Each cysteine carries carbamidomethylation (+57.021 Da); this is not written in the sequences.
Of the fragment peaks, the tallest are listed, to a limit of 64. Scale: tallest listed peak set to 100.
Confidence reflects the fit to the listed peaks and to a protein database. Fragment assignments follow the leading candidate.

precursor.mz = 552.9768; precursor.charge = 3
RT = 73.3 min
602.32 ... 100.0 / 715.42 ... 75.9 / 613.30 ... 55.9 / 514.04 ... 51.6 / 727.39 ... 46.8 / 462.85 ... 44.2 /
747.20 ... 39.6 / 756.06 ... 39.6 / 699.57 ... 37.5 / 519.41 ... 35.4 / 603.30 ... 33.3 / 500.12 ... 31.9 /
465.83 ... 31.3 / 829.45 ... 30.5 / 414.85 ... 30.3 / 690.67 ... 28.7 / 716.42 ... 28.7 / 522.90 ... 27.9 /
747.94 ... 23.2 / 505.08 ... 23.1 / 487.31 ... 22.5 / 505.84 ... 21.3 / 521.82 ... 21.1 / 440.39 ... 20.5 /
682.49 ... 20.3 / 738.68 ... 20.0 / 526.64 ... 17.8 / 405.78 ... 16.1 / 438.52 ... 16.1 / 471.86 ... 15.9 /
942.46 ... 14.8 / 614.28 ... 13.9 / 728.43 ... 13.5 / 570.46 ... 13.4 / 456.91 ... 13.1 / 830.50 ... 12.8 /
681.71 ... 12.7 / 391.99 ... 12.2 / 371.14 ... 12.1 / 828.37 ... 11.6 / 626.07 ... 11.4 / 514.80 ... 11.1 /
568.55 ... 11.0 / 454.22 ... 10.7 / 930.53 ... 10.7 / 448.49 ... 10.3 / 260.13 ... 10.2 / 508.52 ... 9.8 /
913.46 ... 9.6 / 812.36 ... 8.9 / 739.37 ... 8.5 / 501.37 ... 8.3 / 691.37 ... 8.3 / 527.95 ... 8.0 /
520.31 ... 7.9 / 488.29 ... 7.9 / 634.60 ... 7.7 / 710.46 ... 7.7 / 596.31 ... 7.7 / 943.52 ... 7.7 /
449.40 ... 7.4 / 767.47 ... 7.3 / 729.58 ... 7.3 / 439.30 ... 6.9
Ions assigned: 260.13 is y2, 487.31 is y4, 602.32 is y5, 715.42 is y6, 829.45 is y7, 930.53 is y8, 465.83 is y8(2+), 522.90 is y9(2+), 371.14 is b3, 500.12 is b4, 613.30 is b5, 727.39 is b6, 828.37 is b7, 414.85 is b7(2+), 942.46 is b8, 471.86 is b8(2+), 699.57 is b12(2+), 756.06 is b13(2+), 913.46 is y8-NH3, 596.31 is b5-NH3, 710.46 is b6-NH3, 405.78 is b7-H2O(2+), 462.85 is b8-H2O(2+), 519.41 is b9-H2O(2+), 488.29 is y4 M+1, 603.30 is y5 M+1, 614.28 is b5 M+1, 716.42 is y6 M+1, 728.43 is b6 M+1, 830.50 is y7 M+1, 943.52 is b8 M+1
Proposed peptide: KIEEINTNLDNLIK
Confidence: confident
Formula: C72H125N19O25
Calculated mass: 1655.9094 Da
Intensity explained: 63%
Cleavages seen: 10 of 13
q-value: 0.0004
From protein: Surface lipoprotein (p65, Q5ZZN0)
Protein positions: 223-236
Protein's organism: Mesomycoplasma hyopneumoniae
Observed mass: 1655.909 Da
Residues whose order the peaks leave open: K1-E3, N11-L12

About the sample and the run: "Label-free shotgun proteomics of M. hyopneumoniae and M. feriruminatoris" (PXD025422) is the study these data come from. Species in the dataset: Mesomycoplasma hyopneumoniae 232 and Mycoplasma feriruminatoris. Experimental condition: strain: 232; material: cells; medium: Hayflick medium without glucose with 0.5% sodium pyruvate; time: 48 h growth. Digestion of the proteins employed trypsin. Peptides were fragmented with CID and the spectra were recorded on LTQ Orbitrap Velos. Fragment tolerance: 0.5 m/z.